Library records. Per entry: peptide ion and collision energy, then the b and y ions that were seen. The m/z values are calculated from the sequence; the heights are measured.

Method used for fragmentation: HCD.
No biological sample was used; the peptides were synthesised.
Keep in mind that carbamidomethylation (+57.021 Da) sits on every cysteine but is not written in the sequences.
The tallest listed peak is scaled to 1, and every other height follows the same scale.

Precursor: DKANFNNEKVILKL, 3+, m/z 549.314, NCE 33
* 1070.657=0.03 = y9
* 1061.501=0.04 = b9
* 956.614=0.03 = y8
* 933.406=0.07 = b8
* 842.571=0.02 = y7
* 804.363=0.03 = b7
* 757.920=0.04 = b13 2+
* 713.528=0.06 = y6
* 701.906=0.27 = y12 2+
* 693.872=0.12 = b12 2+
* 690.321=0.05 = b6
* 666.388=0.12 = y11 2+
* 637.330=0.20 = b11 2+
* 609.366=0.12 = y10 2+
* 585.433=0.14 = y5
* 580.788=0.29 = b10 2+
* 576.278=0.10 = b5
* 535.832=0.07 = y9 2+
* 531.254=0.06 = b9 2+
* 486.365=0.16 = y4
* 478.811=0.03 = y8 2+
* 467.207=0.02 = b8 2+
* 429.209=0.12 = b4
* 421.789=0.01 = y7 2+
* 402.685=0.03 = b7 2+
* 373.281=0.30 = y3
* 357.268=0.06 = y6 2+
* 345.664=0.02 = b6 2+
* 315.166=0.22 = b3
* 260.197=1.00 = y2
* 244.129=0.39 = b2
* 132.102=0.57 = y1

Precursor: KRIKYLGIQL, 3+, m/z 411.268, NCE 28
* 972.635=0.03 = b8
* 859.551=0.13 = b7
* 802.530=0.10 = b6
* 689.446=0.06 = b5
* 550.851=0.26 = b9 2+
* 543.350=0.02 = y5
* 526.382=0.04 = b4
* 486.821=1.00 = b8 2+
* 430.279=0.35 = b7 2+
* 401.769=0.11 = b6 2+
* 398.287=0.01 = b3
* 345.227=0.02 = b5 2+
* 285.203=0.02 = b2
* 260.160=0.02 = y2
* 132.102=0.39 = y1

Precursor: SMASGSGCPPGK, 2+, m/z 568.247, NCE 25
* 917.415=1.00 = y10
* 846.377=0.81 = y9
* 759.345=0.68 = y8
* 702.324=0.22 = y7
* 615.292=0.22 = y6
* 524.731=0.07 = y11 2+
* 459.211=0.32 = y10 2+
* 398.240=0.43 = y4
* 377.149=0.17 = b4
* 301.187=0.05 = y3
* 290.117=0.47 = b3
* 219.080=0.87 = b2

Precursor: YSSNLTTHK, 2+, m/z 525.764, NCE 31
* 904.416=0.02 = b8
* 887.458=0.84 = y8
* 800.426=1.00 = y7
* 713.394=0.29 = y6
* 666.309=0.01 = b6
* 599.351=0.28 = y5
* 565.262=0.04 = b5
* 486.267=0.43 = y4
* 452.712=0.01 = b8 2+
* 452.178=0.04 = b4
* 444.233=0.32 = y8 2+
* 400.717=0.24 = y7 2+
* 385.219=0.21 = y3
* 357.201=0.04 = y6 2+
* 338.135=0.01 = b3
* 300.179=0.01 = y5 2+
* 284.172=0.29 = y2
* 251.103=0.44 = b2
* 147.113=0.12 = y1

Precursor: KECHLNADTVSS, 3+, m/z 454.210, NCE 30
* 1069.473=0.14 = b9
* 584.774=0.15 = b10 2+
* 535.240=1.00 = b9 2+
* 484.716=0.58 = b8 2+
* 427.203=0.21 = b7 2+
* 391.684=0.13 = b6 2+
* 193.082=0.70 = y2
* 106.050=0.69 = y1

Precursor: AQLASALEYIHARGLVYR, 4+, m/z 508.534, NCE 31
* 859.970=0.25 = y15 2+
* 824.452=0.80 = y14 2+
* 780.936=0.35 = y13 2+
* 745.417=0.60 = y12 2+
* 688.875=1.00 = y11 2+
* 624.354=0.68 = y10 2+
* 611.344=0.05 = y16 3+
* 573.649=0.16 = y15 3+
* 549.970=0.17 = y14 3+
* 542.822=0.24 = y9 2+
* 542.293=0.03 = b6
* 520.960=0.08 = y13 3+
* 497.281=0.15 = y12 3+
* 486.280=0.38 = y8 2+
* 459.586=0.03 = y11 3+
* 417.751=0.08 = y7 2+
* 416.572=0.07 = y10 3+
* 362.217=0.03 = y9 3+
* 338.182=0.02 = y2
* 324.523=0.03 = y8 3+
* 313.187=0.15 = b3
* 200.103=0.67 = b2
* 175.119=0.11 = y1

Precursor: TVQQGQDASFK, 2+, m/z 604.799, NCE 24
* 1107.543=0.01 = y10
* 1062.485=0.01 = b10
* 1008.474=0.37 = y9
* 915.417=0.01 = b9
* 880.416=0.30 = y8
* 828.385=0.01 = b8
* 757.348=0.01 = b7
* 752.357=0.40 = y7
* 695.336=0.05 = y6
* 642.321=0.01 = b6
* 567.277=0.11 = y5
* 554.275=0.07 = y10 2+
* 514.262=0.02 = b5
* 504.741=1.00 = y9 2+
* 457.241=0.08 = b4
* 452.250=0.08 = y4
* 440.712=0.01 = y8 2+
* 381.213=0.10 = y3
* 376.682=0.01 = y7 2+
* 348.172=0.01 = y6 2+
* 329.182=0.21 = b3
* 294.181=0.06 = y2
* 201.123=0.37 = b2
* 147.113=0.04 = y1

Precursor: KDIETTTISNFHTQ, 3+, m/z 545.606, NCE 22
* 989.515=0.03 = b9
* 947.458=0.06 = y8
* 902.483=0.13 = b8
* 846.410=0.18 = y7
* 789.399=0.58 = b7
* 744.870=0.02 = b13 2+
* 733.326=1.00 = y6
* 694.346=0.01 = b12 2+
* 688.351=0.15 = b6
* 646.294=0.26 = y5
* 625.817=0.01 = b11 2+
* 587.304=0.04 = b5
* 532.251=0.15 = y4
* 524.757=0.01 = y9 2+
* 495.261=0.10 = b9 2+
* 474.233=0.05 = y8 2+
* 451.745=0.03 = b8 2+
* 423.709=0.14 = y7 2+
* 395.203=0.03 = b7 2+
* 385.183=0.07 = y3
* 367.167=0.17 = y6 2+
* 357.213=0.02 = b3
* 323.651=0.02 = y5 2+
* 248.124=0.03 = y2
* 244.129=0.01 = b2
* 147.076=0.02 = y1

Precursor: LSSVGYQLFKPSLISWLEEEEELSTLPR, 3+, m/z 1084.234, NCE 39
* 1717.828=0.06 = y14
* 1630.796=0.05 = y13
* 1444.717=0.16 = y12
* 1420.783=0.02 = b13
* 1331.633=0.40 = y11
* 1220.667=0.02 = b11
* 1202.590=0.29 = y10
* 1123.615=0.02 = b10
* 1073.547=0.28 = y9
* 995.520=0.03 = b9
* 944.505=0.34 = y8
* 848.451=0.04 = b8
* 815.462=0.33 = y7
* 735.367=0.09 = b7
* 686.420=0.51 = y6
* 607.309=0.03 = b6
* 573.336=0.62 = y5
* 486.303=0.29 = y4
* 444.245=0.04 = b5
* 385.256=0.29 = y3
* 288.155=0.07 = b3
* 272.172=1.00 = y2
* 201.123=0.19 = b2
* 175.119=0.35 = y1